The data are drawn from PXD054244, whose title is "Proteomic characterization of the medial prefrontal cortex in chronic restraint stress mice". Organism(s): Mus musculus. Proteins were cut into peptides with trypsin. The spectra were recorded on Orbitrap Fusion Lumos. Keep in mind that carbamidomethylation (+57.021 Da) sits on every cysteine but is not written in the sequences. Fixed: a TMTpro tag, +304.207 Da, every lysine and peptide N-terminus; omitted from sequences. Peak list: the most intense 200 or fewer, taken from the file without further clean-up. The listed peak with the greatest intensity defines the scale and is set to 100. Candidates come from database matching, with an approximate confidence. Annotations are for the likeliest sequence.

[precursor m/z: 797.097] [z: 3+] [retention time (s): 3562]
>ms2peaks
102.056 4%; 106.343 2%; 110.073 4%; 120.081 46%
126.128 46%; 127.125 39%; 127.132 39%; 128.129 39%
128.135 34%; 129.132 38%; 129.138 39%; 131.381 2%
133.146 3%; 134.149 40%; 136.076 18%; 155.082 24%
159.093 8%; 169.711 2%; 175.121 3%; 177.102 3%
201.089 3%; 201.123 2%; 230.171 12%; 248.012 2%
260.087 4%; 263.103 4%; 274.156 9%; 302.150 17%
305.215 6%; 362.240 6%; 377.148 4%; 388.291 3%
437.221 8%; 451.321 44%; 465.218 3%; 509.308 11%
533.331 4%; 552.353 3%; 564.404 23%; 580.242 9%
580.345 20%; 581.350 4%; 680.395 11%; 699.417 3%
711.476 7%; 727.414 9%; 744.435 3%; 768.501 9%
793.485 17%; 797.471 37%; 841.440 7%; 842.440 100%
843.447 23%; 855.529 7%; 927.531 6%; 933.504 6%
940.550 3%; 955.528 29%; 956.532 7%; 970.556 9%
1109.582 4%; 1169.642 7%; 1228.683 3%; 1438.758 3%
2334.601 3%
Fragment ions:
m/z 120.081: imm F
m/z 126.128: tag reporter
m/z 127.125: tag reporter
m/z 127.132: tag reporter
m/z 128.129: tag reporter
m/z 128.135: tag reporter
m/z 129.132: tag reporter
m/z 129.138: tag reporter
m/z 133.146: tag reporter
m/z 134.149: tag reporter
m/z 136.076: imm Y
m/z 155.082: internal PG
m/z 260.087: internal DSG
m/z 263.103: internal FD
m/z 302.150: internal PGF
m/z 305.215: intact tag
m/z 362.240: b1
m/z 451.321: y1
m/z 465.218: internal PGFY
m/z 509.308: b2
m/z 552.353: a3
m/z 564.404: y2
m/z 580.242: internal PGFYD
m/z 580.345: b3
m/z 581.350: b3 isotope
m/z 699.417: a4
m/z 711.476: y3
m/z 727.414: b4
m/z 768.501: y4
m/z 842.440: b5
m/z 843.447: b5 isotope
m/z 855.529: y5
m/z 927.531: a6
m/z 955.528: b6
m/z 956.532: b6 isotope
m/z 970.556: y6
Peptide call: GFAFDIPGFYDSGFLK (99%)
Calculated monoisotopic mass: 2388.2651 Da | Bonds covered: 12 of 15 | From protein: Ribosyldihydronicotinamide dehydrogenase [quinone] (Nqo2, Q9JI75) | Position in protein: 124-139 | Observed mass: 2388.269 Da